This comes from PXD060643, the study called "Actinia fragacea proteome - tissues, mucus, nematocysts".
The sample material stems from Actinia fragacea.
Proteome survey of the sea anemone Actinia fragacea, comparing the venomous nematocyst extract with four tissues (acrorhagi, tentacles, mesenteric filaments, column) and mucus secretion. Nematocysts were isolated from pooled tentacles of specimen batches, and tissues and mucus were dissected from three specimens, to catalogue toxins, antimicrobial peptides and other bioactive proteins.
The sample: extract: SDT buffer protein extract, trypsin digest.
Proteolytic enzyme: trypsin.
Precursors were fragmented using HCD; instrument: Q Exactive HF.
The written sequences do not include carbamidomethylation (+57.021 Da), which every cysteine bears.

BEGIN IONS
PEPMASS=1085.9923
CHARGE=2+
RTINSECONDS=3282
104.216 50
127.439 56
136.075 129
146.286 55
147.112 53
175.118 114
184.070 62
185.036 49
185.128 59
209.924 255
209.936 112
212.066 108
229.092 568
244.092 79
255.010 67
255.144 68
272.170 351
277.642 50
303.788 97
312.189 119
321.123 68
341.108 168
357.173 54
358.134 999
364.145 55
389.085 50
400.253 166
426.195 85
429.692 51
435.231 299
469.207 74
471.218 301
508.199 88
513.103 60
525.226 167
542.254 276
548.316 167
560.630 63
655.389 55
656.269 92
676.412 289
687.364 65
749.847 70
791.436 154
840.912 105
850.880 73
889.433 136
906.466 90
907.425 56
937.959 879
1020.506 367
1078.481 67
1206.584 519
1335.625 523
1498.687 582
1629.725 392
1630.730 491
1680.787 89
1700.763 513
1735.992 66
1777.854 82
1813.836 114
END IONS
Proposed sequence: NNELAMYEWNDDKLYPR, probability 0.99
Formula: C96H139N25O31S | Matched intensity: 72% | Backbone bonds with an ion: 15 of 16 | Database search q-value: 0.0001 | Protein match: Chitinase-3-like protein 1 (LOC116288313, A0A6P8H3L0) | Residues: 61-77 | Termini: one end was not made by the enzyme | Residues the ladder does not order: none
Annotation: 175.118: y1, 272.170: y2, 435.231: y3, 548.316: y4, 676.412: y5, 791.436: y6, 906.466: y7, 1020.506: y8, 1206.584: y9, 1335.625: y10, 1498.687: y11, 749.847: y11++, 1629.725: y12, 1700.763: y13, 850.880: y13++, 1813.836: y14, 907.425: y14++, 229.092: b2, 358.134: b3, 471.218: b4, 542.254: b5, 255.144: y2-NH3, 889.433: y7-NH3, 212.066: b2-NH3, 341.108: b3-NH3, 525.226: b5-NH3, 656.269: b6-NH3, 185.128: int(LA), 244.092: int(NE), 357.173: int(NEL), 136.075: Imm-Y, 1630.730: y12 iso1